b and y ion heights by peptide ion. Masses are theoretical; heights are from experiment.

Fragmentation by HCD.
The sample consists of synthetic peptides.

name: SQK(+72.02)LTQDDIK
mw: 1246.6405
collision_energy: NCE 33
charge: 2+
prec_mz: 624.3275
masses: [147.113,216.098,260.197,375.224,416.214,490.251,516.782,529.298,618.309,719.357,832.441,1032.557]
heights: [34,60,29,14,73,20,7,4,17,100,93,93]
label: ["y1","b2","y2","y3","b3","y4","y8^2","b4","y5","y6","y7","y8"]

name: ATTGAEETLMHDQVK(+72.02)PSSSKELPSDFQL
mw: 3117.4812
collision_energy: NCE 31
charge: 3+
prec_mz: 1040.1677
masses: [132.102,173.092,260.160,274.140,331.161,402.198,407.229,531.241,609.288,660.284,669.333,706.341,742.838,761.331,819.425,874.415,931.481,948.467,1005.456,1021.970,1057.524,1086.018,1123.044,1150.539,1163.594,1207.081,1230.110,1255.608,1257.542,1299.124,1337.658,1356.637,1359.152,1385.600,1423.182,1430.171,1484.669]
heights: [9,23,41,1,8,4,8,13,4,9,2,100,5,7,24,6,11,1,9,2,3,9,1,41,1,50,2,3,2,5,1,21,1,13,2,2,28]
label: ["y1","b2","y2","b3","b4","b5","y3","b6","y5","b7","y12^2","y6","b14^2","b8","y7","b9","y16^2","y8","b10","b19^2","y18^2","b20^2","y19^2","b21^2","y10","b22^2","y21^2","b23^2","b12","b24^2","y12","b25^2","y23^2","b13","y25^2","b26^2","b14"]

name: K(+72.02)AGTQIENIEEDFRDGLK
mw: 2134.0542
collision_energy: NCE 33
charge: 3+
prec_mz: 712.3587
masses: [147.113,260.197,272.160,317.218,329.182,336.190,368.211,400.711,425.725,430.230,432.245,490.246,554.767,558.288,588.346,611.309,668.331,671.372,732.852,735.415,789.394,800.415,850.442,853.423,903.947,914.458,932.458,967.976,979.484,1108.527,1221.611,1335.654,1464.697,1547.722,1577.781]
heights: [32,5,54,40,37,4,7,4,3,10,7,4,8,32,10,7,14,14,17,60,20,8,33,9,7,17,55,26,47,100,34,44,50,6,17]
label: ["y1","y2","b2","y3","b3","b6^2","y6^2","b7^2","y7^2","b4","y4","y8^2","y9^2","b5","y5","y10^2","y11^2","b6","y12^2","y6","y13^2","b7","y7","y14^2","y15^2","b8","y16^2","y17^2","y8","y9","y10","y11","y12","b13","y13"]

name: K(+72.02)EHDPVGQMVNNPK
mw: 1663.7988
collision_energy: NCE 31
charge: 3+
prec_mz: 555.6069
masses: [147.113,244.166,286.164,291.630,330.166,340.156,351.684,358.208,389.690,418.201,444.224,467.225,472.251,482.230,571.320,582.252,654.306,668.327,679.305,702.360,732.849,778.373,830.419,835.394,887.440,963.453,1094.494]
heights: [70,25,4,36,3,30,7,20,12,15,2,28,51,24,88,100,13,13,61,99,23,29,14,40,65,15,4]
label: ["y1","y2","y5^2","b4^2","b2","b5^2","y6^2","y3","b6^2","b7^2","y8^2","b3","y4","b8^2","y5","b4","b11^2","y12^2","b5","y6","y13^2","b6","y7","b7","y8","b8","b9"]

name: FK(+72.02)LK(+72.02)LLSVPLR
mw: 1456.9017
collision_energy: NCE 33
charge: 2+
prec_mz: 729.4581
masses: [175.119,288.203,348.192,385.256,461.276,484.324,499.324,571.356,655.924,661.392,684.440,774.476,797.524,887.560,997.640,1110.724,1310.841]
heights: [12,1,64,34,29,10,1,35,1,9,44,3,63,1,66,100,2]
label: ["y1","y2","b2","y3","b3","y4","y8^2","y5","y10^2","b4","y6","b5","y7","b6","y8","y9","y10"]